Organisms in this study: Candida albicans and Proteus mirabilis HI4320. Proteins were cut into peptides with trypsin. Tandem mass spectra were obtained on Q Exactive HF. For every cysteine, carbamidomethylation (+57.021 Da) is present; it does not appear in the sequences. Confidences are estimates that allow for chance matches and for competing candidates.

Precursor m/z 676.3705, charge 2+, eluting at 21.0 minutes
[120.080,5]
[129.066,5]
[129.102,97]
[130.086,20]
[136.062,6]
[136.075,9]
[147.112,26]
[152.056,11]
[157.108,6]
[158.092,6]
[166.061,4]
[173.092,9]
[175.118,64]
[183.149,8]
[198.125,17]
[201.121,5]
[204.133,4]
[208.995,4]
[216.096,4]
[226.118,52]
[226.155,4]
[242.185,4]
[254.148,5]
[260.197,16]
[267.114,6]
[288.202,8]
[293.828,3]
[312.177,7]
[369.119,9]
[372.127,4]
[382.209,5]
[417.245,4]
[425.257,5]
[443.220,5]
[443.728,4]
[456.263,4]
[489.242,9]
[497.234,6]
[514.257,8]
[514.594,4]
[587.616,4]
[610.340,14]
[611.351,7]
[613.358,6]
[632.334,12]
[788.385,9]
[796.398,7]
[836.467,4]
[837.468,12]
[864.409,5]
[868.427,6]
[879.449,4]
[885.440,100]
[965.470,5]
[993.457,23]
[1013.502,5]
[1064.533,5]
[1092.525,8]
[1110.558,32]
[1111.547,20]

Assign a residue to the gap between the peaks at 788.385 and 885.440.
The separation is 97.055, consistent with proline (P) at residue mass 97.053.

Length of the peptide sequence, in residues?
Residue count: 12.

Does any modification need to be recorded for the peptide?
None to report.

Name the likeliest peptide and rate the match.
LKPQPLGEQGER
Confidence: 98%

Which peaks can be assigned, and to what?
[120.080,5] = ?
[129.066,5] = ?
[129.102,97] = ?
[130.086,20] = ?
[136.062,6] = ?
[136.075,9] = ?
[147.112,26] = ?
[152.056,11] = ?
[157.108,6] = y1-18
[158.092,6] = y1-17
[166.061,4] = ?
[173.092,9] = ?
[175.118,64] = y1
[183.149,8] = ?
[198.125,17] = ?
[201.121,5] = ?
[204.133,4] = ?
[208.995,4] = ?
[216.096,4] = ?
[226.118,52] = ?
[226.155,4] = ?
[242.185,4] = b2
[254.148,5] = ?
[260.197,16] = ?
[267.114,6] = ?
[288.202,8] = ?
[293.828,3] = ?
[312.177,7] = ?
[369.119,9] = ?
[372.127,4] = ?
[382.209,5] = ?
[417.245,4] = ?
[425.257,5] = ?
[443.220,5] = y8^2
[443.728,4] = ?
[456.263,4] = ?
[489.242,9] = y4
[497.234,6] = ?
[514.257,8] = ?
[514.594,4] = ?
[587.616,4] = ?
[610.340,14] = ?
[611.351,7] = ?
[613.358,6] = ?
[632.334,12] = ?
[788.385,9] = y7
[796.398,7] = ?
[836.467,4] = ?
[837.468,12] = ?
[864.409,5] = ?
[868.427,6] = y8-17
[879.449,4] = ?
[885.440,100] = y8
[965.470,5] = ?
[993.457,23] = ?
[1013.502,5] = y9
[1064.533,5] = ?
[1092.525,8] = y10-18
[1110.558,32] = y10
[1111.547,20] = ?

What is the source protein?
Membrane protein (PMI2994, B4F005, Proteus mirabilis), residues 14 to 25.

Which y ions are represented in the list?
y1, y4, y7, y8, y9 and y10.

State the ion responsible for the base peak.
m/z 885.440 is identified as y8, representing the last 8 residues (PLGEQGER), charge 1+.